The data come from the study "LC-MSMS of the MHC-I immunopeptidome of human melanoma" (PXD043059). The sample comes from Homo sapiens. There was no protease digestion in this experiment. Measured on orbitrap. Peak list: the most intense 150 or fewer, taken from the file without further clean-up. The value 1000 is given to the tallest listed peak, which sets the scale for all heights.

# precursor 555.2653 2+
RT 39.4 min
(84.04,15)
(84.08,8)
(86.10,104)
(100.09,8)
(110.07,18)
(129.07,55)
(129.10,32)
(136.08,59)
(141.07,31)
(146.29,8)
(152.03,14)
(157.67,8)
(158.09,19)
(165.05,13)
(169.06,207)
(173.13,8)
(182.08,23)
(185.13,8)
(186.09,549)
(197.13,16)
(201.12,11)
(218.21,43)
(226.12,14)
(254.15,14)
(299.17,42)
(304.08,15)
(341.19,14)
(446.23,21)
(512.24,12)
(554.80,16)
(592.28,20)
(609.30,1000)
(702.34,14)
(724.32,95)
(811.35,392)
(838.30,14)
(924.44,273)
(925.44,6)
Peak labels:
mz,ion
182.08,y1 +Y
512.24,y4 +SRS
609.30,y5 +P
724.32,y6 +D
811.35,y7 +S
924.44,y8 +I
186.09,b2 +GQ
299.17,b3 +I
169.06,b2-NH3
158.09,a2
173.13,int. IS-CO
201.12,int. IS
84.04,imm(Q-NH3)
86.10,imm(L/I)
136.08,imm(Y)
925.44,y8 iso1
Candidate: GQISDPSRSY (prob. 99%)
PTMs: none | Calculated monoisotopic mass: 1108.5149 Da | Bond coverage: 6 of 9 | Organism: Homo sapiens | Precursor neutral mass: 1108.516 Da